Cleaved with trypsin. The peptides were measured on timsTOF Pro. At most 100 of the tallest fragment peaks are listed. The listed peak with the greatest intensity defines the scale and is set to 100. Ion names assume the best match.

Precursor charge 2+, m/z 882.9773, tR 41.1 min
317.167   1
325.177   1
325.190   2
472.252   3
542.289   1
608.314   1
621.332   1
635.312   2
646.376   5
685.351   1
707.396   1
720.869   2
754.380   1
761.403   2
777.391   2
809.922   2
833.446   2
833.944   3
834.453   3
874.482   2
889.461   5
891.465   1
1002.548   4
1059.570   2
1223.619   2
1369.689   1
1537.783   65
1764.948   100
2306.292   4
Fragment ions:
646.376	y(5)
761.403	y(6) +D
889.461	y(8) +GA
1002.548	y(9) +L
1059.570	y(10) +G
1369.689	y(12) +FY
685.351	y(12)++
720.869	y(13)++ +A
1537.783	y(14) +P
833.446	y(15)++ +K
809.922	b(15)++
1764.948	precursor
833.944	y(15)++ isotope
Leading candidate: VKPAFYGLGADKEELK, near certain
Mods: none | Theoretical neutral mass: 1763.9458 Da | Precursor error: -3.2 ppm | Explained intensity: 87% | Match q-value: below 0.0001 | Source protein: Zona pellucida sperm-binding protein 3 (si:ch211-67f13.7, A0A8C9X1A7) | Protein positions: 117-132 | Residues whose order the peaks leave open: F5-Y6, G9-A10, K12-L15